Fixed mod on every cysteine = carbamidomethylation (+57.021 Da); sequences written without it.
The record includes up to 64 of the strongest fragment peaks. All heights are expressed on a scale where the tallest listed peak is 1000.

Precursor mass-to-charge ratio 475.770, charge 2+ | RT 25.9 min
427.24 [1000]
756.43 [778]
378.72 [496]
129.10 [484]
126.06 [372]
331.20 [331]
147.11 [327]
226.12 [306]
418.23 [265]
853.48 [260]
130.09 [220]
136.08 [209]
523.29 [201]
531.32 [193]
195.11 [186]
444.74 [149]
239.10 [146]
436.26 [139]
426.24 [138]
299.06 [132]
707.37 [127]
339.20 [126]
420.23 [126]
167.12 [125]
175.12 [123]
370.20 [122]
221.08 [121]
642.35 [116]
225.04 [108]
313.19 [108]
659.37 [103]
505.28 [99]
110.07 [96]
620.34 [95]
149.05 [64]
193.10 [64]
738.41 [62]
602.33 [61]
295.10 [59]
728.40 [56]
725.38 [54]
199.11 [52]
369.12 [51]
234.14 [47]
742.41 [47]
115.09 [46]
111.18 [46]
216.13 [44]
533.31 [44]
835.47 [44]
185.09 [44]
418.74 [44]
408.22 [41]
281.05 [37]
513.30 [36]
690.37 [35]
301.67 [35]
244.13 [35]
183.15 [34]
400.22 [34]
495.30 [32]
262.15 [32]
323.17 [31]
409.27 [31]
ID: PPPQISPSK
ID confidence: 0.99
Source protein: BCAS3 microtubule associated cell migration factor (BCAS3, Q9H6U6)
Species: Homo sapiens
Neutral mass: 949.525 Da
Order not fixed by the main ion series: none
Annotation: 147.11 y1 +K | 234.14 y2 +S | 331.20 y3 +P | 418.23 y4 +S | 531.32 y5 +I | 659.37 y6 +Q | 756.43 y7 +P | 378.72 y7²⁺ | 853.48 y8 +P | 427.24 y8²⁺ | 195.11 b2 +PP | 420.23 b4 +PQ | 533.31 b5 +I | 620.34 b6 +S | 129.10 y1-H2O | 130.09 y1-NH3 | 216.13 y2-H2O | 313.19 y3-H2O | 400.22 y4-H2O | 513.30 y5-H2O | 642.35 y6-NH3 | 738.41 y7-H2O | 370.20 y7-NH3²⁺ | 835.47 y8-H2O | 602.33 b6-H2O | 167.12 a2 | 185.09 int. SP | 226.12 int. PQ | 323.17 int. PPQ | 339.20 int. PQI | 426.24 int. PQIS | 436.26 int. PPQI | 523.29 int. PPQIS

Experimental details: The sample derives from Homo sapiens. The digest was prepared with trypsin. The peptide ions were fragmented by HCD.